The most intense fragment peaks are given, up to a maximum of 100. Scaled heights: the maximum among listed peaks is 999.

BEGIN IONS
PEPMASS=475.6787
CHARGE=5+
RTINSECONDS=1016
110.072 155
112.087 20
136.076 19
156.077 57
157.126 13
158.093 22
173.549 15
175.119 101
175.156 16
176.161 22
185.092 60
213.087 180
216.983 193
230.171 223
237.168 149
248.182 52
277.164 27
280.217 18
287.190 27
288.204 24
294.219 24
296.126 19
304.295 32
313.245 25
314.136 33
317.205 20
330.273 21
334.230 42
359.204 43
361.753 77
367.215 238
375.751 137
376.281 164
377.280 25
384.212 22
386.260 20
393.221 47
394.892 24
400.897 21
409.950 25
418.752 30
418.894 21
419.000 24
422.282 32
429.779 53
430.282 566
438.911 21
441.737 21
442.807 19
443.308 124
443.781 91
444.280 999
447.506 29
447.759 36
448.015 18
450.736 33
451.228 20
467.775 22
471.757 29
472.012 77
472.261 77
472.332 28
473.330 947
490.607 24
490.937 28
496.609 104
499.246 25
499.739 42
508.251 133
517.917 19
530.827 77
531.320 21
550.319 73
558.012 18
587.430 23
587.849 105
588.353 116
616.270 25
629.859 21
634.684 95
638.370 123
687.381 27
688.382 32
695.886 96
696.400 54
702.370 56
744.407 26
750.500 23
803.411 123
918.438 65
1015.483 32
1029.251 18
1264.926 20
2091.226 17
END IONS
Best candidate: [+229.1629]-K[+229.1629]YHPDTNK[+229.1629]DDPK[+229.1629]
Match confidence: 99%
Modifications: a TMT 6/10/11-plex tag on the N-terminus, a TMT 6/10/11-plex tag on K1, a TMT 6/10/11-plex tag on K8 and a TMT 6/10/11-plex tag on K12
Intensity explained: 58%
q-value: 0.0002
Measured neutral mass: 2373.357 Da
Order not shown by the fragments: K8-D9
Fragment matches: {"110.072": "H immonium", "136.076": "Y immonium", "185.092": "int(PD-CO)", "213.087": "int(PD)", "230.171": "cleaved tag", "237.168": "y2^2", "294.219": "b1^2", "296.126": "int(PDT-H2O)", "314.136": "int(PDT)", "367.215": "b5^3", "375.751": "b2^2", "376.281": "y1", "400.897": "b6^3", "438.911": "b7^3", "444.280": "b3^2", "473.330": "y2", "496.609": "y9^3", "530.827": "y5^2", "550.319": "b5^2", "587.430": "b1", "587.849": "y6^2", "588.353": "y3", "629.859": "y7-NH3^2", "634.684": "b10^3", "638.370": "y7^2", "688.382": "int(DTNK[+229.1629])", "695.886": "y8^2", "744.407": "y9^2", "750.500": "b2"}

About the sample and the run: The biological material was derived from Rattus norvegicus. Experimental condition: material: adenohypophysis; multiplexed conditions: negative control and GnRH (gonadorelin) treated. Protease used: trypsin. Tandem mass spectra were obtained on Q Exactive HF by means of HCD fragmentation.